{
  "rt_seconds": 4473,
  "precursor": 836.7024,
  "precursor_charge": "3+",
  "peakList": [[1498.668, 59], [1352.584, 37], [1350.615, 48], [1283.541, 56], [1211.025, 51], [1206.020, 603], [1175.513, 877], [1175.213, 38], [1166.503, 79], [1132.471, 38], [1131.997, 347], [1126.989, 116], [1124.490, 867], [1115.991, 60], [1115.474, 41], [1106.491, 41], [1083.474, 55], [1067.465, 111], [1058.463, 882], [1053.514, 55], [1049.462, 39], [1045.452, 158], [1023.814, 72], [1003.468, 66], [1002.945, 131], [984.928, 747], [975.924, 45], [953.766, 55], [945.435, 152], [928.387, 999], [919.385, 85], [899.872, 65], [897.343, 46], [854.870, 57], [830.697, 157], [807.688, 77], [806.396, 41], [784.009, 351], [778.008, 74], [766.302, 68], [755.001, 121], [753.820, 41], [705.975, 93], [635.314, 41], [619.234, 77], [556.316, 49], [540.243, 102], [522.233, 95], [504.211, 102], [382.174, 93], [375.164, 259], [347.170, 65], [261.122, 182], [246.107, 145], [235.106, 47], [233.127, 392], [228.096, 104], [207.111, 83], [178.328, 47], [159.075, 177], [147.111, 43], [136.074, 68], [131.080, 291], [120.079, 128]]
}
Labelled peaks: [(120.079, "immonium F"), (131.080, "a2"), (136.074, "immonium Y"), (147.111, "y1"), (159.075, "b2"), (207.111, "SF-CO internal"), (228.096, "b3-H2O"), (233.127, "PY-CO internal"), (235.106, "SF internal"), (246.107, "b3"), (261.122, "PY internal"), (375.164, "b4-H2O"), (382.174, "SFF internal"), (522.233, "b5-H2O"), (540.243, "b5"), (619.234, "PYNED internal"), (635.314, "b6-H2O"), (753.820, "y12^2+"), (755.001, "y18^3+"), (766.302, "PYNEDF internal"), (784.009, "y19^3+"), (807.688, "y20^3+"), (830.697, "parent-H2O^3+"), (899.872, "y14^2+"), (919.385, "y15-H2O^2+"), (928.387, "y15^2+"), (975.924, "y16-H2O^2+"), (984.928, "y16^2+"), (1049.462, "y17-H2O^2+"), (1058.463, "y17^2+"), (1131.997, "y18^2+"), (1166.503, "y19-H2O^2+"), (1175.513, "y19^2+"), (1211.025, "y20^2+")]
Match: SASFFLGEYCKPYNEDFM[Oxidation]LCK
Confidence: strong
Could also be: n/a
Modified residues: oxidation on M18; Chemical formula: C114H162N24O34S3; Error: +0.3 ppm; Share of listed intensity explained: 68%; Bonds covered: 9 of 20; Precursor neutral mass: 2507.085 Da

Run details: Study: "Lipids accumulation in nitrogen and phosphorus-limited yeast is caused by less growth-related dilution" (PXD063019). Organisms in this study: Yarrowia lipolytica and Rhodotorula toruloides. Recorded for this sample: strain: IFO0880; material: cells; method: label-free data-dependent acquisition, Orbitrap Fusion Lumos. Enzyme used for proteolysis: trypsin. Precursors were fragmented using HCD.